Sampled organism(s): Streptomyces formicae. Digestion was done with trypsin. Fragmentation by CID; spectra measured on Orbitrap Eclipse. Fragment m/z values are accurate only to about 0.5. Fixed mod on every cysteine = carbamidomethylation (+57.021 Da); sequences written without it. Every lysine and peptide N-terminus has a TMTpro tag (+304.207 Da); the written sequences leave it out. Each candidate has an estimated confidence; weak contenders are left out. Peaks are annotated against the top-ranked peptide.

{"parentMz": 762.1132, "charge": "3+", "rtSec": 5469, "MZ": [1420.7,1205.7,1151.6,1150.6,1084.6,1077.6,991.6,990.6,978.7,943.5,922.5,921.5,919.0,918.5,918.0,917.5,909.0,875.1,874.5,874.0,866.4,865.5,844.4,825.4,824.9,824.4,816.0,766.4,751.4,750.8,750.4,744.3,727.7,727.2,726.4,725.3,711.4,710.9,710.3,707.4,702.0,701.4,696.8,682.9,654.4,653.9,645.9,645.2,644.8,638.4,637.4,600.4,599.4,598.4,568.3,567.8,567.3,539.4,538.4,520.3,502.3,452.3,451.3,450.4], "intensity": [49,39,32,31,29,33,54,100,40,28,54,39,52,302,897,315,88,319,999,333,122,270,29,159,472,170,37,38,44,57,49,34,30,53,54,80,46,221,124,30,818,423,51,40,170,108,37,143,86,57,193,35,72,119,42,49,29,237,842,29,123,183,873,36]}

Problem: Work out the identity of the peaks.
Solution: {"y1": 451.3, "y2": 538.4, "y3": 637.4, "y4": 766.4, "y5": 865.5, "y6": 978.7, "b7": 990.6, "b8": 1077.6, "b9": 1205.7, "b10(2+)": 653.9, "b11(2+)": 710.9, "b13(2+)": 824.9, "b14(2+)": 874.5, "b15(2+)": 918.0, "y2-H2O": 520.3, "b10-H2O(2+)": 644.8, "b11-H2O(2+)": 701.4, "b15-H2O(2+) or b15-NH3(2+)": 909.0, "y1 13C": 452.3, "y3 13C": 638.4, "y5 13C": 866.4, "b7 13C": 991.6}

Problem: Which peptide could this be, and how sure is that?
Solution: IGSSLDLSQTIVEVSK, probability 99%